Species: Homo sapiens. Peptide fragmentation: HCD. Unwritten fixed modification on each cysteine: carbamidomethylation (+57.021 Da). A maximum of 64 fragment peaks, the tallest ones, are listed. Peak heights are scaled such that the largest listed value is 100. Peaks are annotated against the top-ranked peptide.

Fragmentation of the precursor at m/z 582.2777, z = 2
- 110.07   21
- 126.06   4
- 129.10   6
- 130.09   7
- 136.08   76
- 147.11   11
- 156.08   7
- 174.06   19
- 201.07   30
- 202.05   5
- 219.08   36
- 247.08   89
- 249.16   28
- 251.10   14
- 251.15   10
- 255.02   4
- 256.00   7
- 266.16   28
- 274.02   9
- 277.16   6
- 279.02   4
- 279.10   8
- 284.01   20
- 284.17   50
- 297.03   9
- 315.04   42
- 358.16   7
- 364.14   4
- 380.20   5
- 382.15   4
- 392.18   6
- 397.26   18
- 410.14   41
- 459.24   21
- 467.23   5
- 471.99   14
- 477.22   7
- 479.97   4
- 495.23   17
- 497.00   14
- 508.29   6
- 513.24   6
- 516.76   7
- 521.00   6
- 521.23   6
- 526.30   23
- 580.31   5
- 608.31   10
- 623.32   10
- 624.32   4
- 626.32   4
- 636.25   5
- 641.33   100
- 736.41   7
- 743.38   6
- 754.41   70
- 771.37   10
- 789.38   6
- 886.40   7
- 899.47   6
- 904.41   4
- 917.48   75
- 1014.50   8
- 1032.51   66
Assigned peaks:
- 147.11: y1
- 284.17: y2
- 397.26: y3
- 526.30: y4
- 641.33: y5
- 754.41: y6
- 917.48: y7
- 459.24: y7^2
- 1032.51: y8
- 516.76: y8^2
- 247.08: b2
- 410.14: b3
- 129.10: y1-18
- 130.09: y1-17
- 266.16: y2-18
- 508.29: y4-18
- 623.32: y5-18
- 736.41: y6-18
- 899.47: y7-18
- 1014.50: y8-18
- 219.08: a2
- 382.15: a3
- 249.16: internal YI-28
- 251.10: internal DY-28
- 251.15: internal LH
- 277.16: internal YI
- 279.10: internal DY
- 358.16: internal IDE
- 380.20: internal ELH
- 392.18: internal DYI
- 495.23: internal DELH
- 521.23: internal YIDE
- 110.07: Imm-H
- 136.08: Imm-Y
Likeliest peptide: MDYIDELHK
Confidence in the match: firm, 99%
Modifications: none | Elemental formula: C51H78N12O17S | Calculated mass: 1162.5329 Da | Precursor mass error: +6.9 ppm | Intensity explained: 76% | Protein: Leucine-rich repeat and coiled-coil domain-containing protein 1 (LRRCC1, Q9C099) | Protein positions: 448-456